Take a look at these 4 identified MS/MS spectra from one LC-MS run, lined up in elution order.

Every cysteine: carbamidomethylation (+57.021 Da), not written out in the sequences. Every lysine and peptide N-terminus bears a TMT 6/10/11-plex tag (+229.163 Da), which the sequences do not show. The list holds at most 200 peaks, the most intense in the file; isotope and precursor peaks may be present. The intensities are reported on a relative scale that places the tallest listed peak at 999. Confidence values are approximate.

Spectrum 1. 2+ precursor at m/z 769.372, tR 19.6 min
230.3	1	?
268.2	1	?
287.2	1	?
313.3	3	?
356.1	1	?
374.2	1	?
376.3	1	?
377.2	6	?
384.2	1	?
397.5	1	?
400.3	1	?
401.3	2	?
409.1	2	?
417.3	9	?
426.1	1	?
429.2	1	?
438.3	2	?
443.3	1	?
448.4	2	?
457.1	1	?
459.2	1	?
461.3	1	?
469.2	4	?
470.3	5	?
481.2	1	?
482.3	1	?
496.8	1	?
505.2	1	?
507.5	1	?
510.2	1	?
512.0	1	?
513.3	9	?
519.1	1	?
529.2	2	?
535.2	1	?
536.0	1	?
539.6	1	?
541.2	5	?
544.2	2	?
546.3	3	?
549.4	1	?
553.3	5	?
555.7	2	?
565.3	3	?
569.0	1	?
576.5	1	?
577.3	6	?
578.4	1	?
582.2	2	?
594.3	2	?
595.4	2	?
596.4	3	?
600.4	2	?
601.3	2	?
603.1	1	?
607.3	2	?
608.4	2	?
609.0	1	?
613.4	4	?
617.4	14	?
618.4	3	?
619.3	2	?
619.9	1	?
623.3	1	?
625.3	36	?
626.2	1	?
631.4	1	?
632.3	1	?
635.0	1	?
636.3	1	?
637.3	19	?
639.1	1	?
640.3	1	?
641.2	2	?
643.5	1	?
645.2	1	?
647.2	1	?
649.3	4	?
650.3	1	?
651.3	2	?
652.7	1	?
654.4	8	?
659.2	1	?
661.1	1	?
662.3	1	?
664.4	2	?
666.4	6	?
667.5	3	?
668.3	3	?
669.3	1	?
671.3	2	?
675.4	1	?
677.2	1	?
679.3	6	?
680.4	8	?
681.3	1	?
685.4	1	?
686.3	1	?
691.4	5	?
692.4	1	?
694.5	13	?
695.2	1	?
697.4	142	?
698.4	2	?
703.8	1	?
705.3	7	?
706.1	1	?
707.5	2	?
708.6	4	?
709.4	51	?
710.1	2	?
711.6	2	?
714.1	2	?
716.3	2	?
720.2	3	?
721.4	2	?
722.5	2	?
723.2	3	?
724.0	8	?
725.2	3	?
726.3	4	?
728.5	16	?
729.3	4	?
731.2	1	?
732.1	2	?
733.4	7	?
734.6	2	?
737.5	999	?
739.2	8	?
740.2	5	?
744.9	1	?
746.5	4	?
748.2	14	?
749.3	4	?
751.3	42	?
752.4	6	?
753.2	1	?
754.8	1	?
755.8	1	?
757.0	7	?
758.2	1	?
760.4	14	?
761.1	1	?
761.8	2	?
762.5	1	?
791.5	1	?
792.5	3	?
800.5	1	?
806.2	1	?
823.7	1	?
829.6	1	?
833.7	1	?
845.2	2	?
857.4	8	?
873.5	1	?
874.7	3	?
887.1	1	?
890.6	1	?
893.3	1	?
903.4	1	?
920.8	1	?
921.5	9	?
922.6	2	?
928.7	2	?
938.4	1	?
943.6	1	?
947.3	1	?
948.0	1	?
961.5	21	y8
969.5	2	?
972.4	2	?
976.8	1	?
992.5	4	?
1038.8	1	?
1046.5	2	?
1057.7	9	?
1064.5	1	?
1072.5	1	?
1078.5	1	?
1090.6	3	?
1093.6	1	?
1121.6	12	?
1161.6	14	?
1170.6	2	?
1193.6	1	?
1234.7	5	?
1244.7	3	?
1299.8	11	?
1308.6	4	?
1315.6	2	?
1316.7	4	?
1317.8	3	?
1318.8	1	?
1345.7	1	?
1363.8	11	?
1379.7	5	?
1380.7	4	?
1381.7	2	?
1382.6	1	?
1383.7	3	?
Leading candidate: M(+15.99)AESQEAELER
Assignment confidence: good, 90%

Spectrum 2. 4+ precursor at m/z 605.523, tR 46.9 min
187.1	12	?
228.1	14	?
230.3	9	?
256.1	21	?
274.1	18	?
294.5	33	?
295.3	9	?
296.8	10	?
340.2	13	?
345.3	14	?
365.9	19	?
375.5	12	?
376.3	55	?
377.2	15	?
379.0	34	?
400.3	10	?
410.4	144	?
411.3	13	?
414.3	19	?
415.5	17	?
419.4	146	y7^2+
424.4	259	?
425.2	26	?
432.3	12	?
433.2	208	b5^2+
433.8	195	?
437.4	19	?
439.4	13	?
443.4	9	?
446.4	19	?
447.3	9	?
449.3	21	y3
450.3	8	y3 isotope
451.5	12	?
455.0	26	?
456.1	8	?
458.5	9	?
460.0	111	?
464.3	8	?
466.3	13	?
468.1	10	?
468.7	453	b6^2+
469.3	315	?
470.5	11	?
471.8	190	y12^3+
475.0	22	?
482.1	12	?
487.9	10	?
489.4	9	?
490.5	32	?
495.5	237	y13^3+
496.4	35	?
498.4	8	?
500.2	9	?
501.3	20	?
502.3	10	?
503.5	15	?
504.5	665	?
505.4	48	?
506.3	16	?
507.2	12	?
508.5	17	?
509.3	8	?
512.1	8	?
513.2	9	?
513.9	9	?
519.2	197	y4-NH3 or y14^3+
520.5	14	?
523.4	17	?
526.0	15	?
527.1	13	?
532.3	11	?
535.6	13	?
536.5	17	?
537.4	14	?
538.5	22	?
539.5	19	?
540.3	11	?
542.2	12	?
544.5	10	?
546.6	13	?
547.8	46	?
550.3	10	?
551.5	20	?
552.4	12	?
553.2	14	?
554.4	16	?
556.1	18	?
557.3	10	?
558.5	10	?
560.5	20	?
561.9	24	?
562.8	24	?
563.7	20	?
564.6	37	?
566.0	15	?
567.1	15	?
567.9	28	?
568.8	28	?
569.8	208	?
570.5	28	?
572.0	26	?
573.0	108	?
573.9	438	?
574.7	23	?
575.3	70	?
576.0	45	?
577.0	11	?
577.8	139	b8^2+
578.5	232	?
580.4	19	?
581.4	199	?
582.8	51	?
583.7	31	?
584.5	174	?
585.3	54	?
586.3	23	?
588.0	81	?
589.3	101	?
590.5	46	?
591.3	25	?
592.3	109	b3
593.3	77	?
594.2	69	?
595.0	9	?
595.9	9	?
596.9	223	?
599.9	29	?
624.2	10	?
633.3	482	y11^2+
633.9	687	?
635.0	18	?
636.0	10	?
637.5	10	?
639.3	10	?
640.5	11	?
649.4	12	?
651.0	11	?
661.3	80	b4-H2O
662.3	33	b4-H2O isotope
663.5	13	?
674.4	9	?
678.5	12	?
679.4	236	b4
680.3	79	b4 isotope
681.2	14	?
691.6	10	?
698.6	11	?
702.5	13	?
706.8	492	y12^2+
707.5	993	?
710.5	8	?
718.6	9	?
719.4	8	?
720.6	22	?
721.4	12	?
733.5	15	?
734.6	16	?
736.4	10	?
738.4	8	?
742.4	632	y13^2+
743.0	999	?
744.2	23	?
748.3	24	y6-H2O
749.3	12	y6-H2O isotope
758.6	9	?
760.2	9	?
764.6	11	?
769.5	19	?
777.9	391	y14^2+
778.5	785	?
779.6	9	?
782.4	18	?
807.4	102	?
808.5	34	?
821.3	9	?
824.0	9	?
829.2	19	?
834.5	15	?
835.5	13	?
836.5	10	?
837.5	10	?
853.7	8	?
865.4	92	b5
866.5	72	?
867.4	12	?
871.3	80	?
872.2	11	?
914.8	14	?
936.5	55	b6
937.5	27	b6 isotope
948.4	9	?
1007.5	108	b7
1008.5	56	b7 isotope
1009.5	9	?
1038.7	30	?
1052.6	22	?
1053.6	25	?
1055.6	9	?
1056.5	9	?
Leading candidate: DSCSWAAFGDQQATESHHR
Assignment confidence: firm, 99%

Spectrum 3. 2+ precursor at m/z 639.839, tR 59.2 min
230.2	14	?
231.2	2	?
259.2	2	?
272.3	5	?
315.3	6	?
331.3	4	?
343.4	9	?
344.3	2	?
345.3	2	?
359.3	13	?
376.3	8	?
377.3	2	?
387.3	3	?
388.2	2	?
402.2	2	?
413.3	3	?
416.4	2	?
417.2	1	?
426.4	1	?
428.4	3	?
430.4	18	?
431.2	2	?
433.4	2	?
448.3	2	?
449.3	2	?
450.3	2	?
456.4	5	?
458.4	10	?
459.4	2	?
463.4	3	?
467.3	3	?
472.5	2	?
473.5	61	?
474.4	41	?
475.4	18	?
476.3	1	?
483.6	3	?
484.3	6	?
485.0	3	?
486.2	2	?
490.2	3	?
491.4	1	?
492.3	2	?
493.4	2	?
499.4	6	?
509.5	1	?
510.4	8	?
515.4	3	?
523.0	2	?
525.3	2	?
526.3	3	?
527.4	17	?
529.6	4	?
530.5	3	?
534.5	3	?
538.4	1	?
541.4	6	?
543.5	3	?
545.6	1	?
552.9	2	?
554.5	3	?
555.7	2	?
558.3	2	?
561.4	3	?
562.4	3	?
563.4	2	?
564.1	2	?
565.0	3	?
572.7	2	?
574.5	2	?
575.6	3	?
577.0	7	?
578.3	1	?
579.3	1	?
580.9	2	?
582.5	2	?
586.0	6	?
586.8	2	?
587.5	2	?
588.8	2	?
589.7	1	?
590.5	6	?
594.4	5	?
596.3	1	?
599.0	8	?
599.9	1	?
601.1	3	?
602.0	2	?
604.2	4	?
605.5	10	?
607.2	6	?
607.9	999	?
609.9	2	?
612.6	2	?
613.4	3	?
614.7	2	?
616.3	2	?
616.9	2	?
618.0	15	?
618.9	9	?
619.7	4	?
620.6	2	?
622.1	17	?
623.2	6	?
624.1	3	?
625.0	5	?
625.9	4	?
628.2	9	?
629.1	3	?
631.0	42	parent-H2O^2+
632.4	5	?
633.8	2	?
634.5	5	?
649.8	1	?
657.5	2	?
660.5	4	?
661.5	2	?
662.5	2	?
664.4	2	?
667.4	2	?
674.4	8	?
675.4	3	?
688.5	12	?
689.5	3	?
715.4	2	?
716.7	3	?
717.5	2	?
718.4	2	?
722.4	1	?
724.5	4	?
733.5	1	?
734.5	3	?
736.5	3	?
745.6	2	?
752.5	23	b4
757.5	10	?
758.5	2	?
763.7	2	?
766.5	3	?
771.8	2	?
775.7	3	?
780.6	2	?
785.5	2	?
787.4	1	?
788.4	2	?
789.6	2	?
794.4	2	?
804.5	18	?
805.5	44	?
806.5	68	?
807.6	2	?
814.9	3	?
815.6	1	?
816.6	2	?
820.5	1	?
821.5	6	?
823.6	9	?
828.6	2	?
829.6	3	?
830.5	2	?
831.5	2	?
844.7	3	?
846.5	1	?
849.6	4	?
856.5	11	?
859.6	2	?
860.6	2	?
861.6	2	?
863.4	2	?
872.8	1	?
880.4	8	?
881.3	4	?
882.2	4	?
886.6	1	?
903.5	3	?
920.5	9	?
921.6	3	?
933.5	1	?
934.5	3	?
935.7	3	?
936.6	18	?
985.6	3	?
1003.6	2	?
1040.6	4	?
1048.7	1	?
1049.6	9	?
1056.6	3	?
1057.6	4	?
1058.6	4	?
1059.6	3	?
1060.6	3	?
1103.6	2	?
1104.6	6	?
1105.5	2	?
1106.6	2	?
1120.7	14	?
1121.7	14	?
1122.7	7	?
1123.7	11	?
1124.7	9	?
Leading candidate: EVM(+15.99)FPPGTR
Assignment confidence: good, 90%

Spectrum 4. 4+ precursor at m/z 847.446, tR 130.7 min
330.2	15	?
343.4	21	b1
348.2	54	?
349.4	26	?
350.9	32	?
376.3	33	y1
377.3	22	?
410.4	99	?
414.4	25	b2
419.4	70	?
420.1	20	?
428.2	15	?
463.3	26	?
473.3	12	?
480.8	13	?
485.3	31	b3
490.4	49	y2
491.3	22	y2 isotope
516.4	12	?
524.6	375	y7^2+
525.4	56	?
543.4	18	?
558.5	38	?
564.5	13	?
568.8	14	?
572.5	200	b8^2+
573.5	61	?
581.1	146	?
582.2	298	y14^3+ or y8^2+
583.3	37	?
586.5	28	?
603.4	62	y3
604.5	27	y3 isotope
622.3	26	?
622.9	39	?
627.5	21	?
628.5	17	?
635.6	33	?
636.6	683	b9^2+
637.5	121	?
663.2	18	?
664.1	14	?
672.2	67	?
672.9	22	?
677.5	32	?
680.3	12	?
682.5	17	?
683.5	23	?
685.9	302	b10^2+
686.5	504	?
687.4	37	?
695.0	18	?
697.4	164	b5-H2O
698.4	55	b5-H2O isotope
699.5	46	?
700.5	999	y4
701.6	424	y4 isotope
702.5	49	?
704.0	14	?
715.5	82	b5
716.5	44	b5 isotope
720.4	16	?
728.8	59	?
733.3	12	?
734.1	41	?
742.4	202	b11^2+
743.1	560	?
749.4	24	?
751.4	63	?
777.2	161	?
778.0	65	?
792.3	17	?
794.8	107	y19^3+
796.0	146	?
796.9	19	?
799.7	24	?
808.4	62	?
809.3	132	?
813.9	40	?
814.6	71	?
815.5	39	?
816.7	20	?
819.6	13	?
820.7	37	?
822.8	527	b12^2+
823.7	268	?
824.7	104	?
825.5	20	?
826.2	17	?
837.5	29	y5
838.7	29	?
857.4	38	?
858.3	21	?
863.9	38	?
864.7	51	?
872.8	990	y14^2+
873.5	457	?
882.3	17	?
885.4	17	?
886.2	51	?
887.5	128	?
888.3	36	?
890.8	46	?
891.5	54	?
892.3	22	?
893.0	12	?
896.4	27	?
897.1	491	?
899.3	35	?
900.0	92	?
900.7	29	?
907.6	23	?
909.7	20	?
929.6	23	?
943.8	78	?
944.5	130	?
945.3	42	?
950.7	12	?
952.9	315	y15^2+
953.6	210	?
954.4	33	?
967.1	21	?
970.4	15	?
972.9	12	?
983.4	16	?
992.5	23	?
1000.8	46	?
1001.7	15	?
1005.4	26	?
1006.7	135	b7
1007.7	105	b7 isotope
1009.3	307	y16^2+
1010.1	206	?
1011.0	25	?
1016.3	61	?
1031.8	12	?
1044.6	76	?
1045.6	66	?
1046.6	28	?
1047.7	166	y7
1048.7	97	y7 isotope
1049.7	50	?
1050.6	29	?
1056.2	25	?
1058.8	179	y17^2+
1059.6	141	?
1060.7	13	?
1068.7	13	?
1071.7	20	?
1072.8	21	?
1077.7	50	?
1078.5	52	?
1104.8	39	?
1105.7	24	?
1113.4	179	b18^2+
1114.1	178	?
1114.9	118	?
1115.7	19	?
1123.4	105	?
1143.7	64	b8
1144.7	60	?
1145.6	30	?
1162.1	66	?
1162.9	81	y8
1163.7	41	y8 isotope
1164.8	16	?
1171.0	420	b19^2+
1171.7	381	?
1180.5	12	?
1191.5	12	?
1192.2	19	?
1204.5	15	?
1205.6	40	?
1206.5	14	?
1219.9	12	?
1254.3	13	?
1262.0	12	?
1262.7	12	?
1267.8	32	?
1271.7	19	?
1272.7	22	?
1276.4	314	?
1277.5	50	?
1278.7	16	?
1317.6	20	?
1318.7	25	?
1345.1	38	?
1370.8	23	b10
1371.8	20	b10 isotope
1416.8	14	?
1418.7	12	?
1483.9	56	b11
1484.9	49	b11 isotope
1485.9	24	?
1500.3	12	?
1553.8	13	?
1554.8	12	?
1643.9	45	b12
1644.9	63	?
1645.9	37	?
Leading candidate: LAATEQYHQVLCPGPSQDDPLHPLNK
Assignment confidence: firm, 99%

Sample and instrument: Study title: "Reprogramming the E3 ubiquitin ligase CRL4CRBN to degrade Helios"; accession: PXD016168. Sample from Homo sapiens. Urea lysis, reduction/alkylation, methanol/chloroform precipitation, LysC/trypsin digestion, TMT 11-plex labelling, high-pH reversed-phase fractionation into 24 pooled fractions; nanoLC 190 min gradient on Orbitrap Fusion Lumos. Experimental condition: run type: fraction series; strain: Jurkat; material: cells; health: T-cell acute lymphoblastic leukemia cell line; time: 4 hours; tmt channels: vehicle (DMSO) x3, ALV1 1 µM, ALV2 1 µM; fraction: 13. Proteolytic enzyme: trypsin. The instrument in this experiment was Orbitrap Fusion Lumos; ions were fragmented by CID. Fragment tolerance: 0.5 m/z.